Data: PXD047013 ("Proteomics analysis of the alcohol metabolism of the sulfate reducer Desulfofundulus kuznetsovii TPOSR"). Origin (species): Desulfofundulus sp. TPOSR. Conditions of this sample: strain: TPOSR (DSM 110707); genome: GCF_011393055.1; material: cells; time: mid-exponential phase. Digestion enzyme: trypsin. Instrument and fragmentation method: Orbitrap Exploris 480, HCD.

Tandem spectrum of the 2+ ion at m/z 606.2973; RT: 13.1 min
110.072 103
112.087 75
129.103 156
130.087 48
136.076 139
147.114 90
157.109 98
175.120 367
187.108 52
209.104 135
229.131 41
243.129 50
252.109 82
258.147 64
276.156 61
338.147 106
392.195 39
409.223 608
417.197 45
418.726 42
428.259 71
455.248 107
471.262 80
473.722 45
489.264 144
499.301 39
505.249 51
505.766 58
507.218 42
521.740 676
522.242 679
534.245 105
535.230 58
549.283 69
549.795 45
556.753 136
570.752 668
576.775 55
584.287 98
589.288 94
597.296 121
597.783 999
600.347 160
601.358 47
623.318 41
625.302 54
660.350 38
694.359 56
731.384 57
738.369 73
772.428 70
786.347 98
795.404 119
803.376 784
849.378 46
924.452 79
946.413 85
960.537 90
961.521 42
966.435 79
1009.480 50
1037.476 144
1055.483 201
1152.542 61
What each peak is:
y1+ 175.120
y3+ 409.223
y5+ 623.318
y6+ 694.359
y7+ 795.404
y8+ 924.452
y9+ 1055.483
b3+ 417.197
b5+ 589.288
b7+ 803.376
b8+ 966.435
b9+ 1037.476
y1-H2O+ 157.109
y2-NH3+ 229.131
y3-NH3+ 392.195
y4-NH3+ 507.218
b7-NH3+ 786.347
a9+ 1009.480
precursor-H2O++ 597.296
precursor-NH3++ 597.783
imm. R-NH3 112.087
imm. Y 136.076
Sequences that fit: {"RMETAVDYAR": 0.99}
Modified residues: none
Formula: C50H82N16O17S
Mass error: +3.0 ppm
Intensity explained: 46%
Bond coverage: 8 of 9
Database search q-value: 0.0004
From protein: 1,4-alpha-glucan branching enzyme (SAMN02745219_00624, A0A1M6CBA7)
Specificity: one end was not made by the enzyme
Residues the ladder does not order: V6-D7